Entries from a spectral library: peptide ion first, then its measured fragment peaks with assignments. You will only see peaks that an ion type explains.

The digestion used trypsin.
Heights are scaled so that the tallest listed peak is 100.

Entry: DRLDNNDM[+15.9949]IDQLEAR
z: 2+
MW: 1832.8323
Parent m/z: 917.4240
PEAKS
1654.812(37) = y14-CH4SO
1154.503(22) = b10-CH4SO
927.491(13) = y8-CH4SO
885.424(100) = precursor-CH4SO++
843.360(32) = b7
616.341(81) = y5
500.246(37) = b4
385.219(7) = b3
272.134(4) = b2
255.109(7) = b2-NH3
246.156(41) = y2
175.119(30) = y1
158.092(7) = y1-NH3
//
Estimated probability: 99%